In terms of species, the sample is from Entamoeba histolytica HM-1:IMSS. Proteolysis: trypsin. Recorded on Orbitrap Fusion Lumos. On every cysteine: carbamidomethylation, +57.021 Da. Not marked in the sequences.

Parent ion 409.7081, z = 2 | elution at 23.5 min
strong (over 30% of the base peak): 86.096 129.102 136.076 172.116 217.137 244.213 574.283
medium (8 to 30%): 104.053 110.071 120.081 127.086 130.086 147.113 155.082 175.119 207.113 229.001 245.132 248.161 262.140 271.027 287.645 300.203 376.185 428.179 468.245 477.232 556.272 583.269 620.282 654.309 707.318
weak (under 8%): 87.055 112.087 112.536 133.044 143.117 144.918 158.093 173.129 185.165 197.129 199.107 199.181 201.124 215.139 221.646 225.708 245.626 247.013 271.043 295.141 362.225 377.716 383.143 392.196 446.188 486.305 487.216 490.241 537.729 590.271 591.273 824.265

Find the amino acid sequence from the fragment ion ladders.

For precursor m/z 409.7081 and charge 2+: neutral mass 817.402 Da.

The y-ion series, read from the C-terminus, with a start of 19.018 (water plus a proton):
y1 147.113: +128.095 = K
y2 262.140: +115.027 = D
y3 376.185: +114.045 = N
y4 477.232: +101.047 = T
y5 574.283: +97.051 = P
Step from the final y ion to the whole peptide (MH+): 244.13 = possibly F + P, or L/I + M (order not shown)

Sequence with mass gaps: [gap 244.13]PTNDK.

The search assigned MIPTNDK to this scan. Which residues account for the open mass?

- MI: calculated 244.125, observed 244.13
The peptide's calculated mass is 817.400 Da.

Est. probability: 99%
Ion assignments:
217.137  a2+
86.096  imm(L/I)
574.283  y5+
129.102  y1-H2O+
287.645  y5++
147.113  y1+
477.232  y4+
104.053  imm(M)
130.086  y1-NH3+
428.179  int. PTND
376.185  y3+
245.132  b2+
262.140  y2+
556.272  y5-H2O+
87.055  imm(N)